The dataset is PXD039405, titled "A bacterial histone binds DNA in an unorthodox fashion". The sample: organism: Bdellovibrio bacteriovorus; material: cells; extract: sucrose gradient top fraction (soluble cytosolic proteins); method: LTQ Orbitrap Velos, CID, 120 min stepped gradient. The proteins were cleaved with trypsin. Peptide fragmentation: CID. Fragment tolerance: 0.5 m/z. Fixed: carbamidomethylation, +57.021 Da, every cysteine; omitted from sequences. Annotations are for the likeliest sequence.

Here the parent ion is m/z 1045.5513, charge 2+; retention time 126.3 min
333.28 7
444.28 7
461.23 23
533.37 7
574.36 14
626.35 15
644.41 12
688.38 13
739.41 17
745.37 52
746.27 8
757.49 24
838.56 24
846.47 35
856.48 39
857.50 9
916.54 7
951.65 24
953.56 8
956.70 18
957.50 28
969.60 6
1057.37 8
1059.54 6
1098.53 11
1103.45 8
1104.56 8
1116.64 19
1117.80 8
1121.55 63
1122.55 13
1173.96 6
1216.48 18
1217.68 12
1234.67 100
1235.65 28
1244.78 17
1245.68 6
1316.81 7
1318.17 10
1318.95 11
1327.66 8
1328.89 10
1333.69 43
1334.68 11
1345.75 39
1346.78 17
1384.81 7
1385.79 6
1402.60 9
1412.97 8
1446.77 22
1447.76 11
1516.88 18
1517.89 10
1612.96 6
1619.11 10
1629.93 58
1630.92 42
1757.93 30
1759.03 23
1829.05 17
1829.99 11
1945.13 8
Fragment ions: 1234.67 -> y11; 1121.55 -> y10; 1629.93 -> b16; 745.37 -> y7; 1333.69 -> y12; 1630.92 -> b16+i; 1345.75 -> b13; 856.48 -> b9; 846.47 -> y8; 1757.93 -> b17; 1235.65 -> y11+i; 957.50 -> y9-17; 951.65 -> b10-18; 838.56 -> b9-18; 757.49 -> b8; 1759.03 -> b17+i; 461.23 -> y4; 1446.77 -> y13; 1116.64 -> b11; 1516.88 -> b15; 1244.78 -> b12; 1829.05 -> b18; 739.41 -> b8-18; 1346.78 -> b13+i; 626.35 -> b7-18; 574.36 -> y5; 1122.55 -> y10+i; 688.38 -> y6; 644.41 -> b7; 1447.76 -> y13+i; 1829.99 -> b18+i; 1334.68 -> y12+i; 1098.53 -> b11-18; 1517.89 -> y14; 857.50 -> b9+i; 1104.56 -> y10-17; 1117.80 -> b11+i; 746.27 -> y7+i; 1327.66 -> b13-18; 333.28 -> y3; 1384.81 -> b14-18; 1316.81 -> y12-17; 1245.68 -> b12+i; 969.60 -> b10; 1612.96 -> b16-17
Top candidate: SGDVLTALVLM[+15.9949]QTGNIQADK
Assignment confidence: 99%
PTMs: oxidation on M11 | Monoisotopic mass: 2089.0725 Da | Precursor error: +7.4 ppm | Bonds covered: 13 of 19 | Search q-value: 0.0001 | Protein's organism: Bdellovibrio bacteriovorus | Measured neutral mass: 2089.088 Da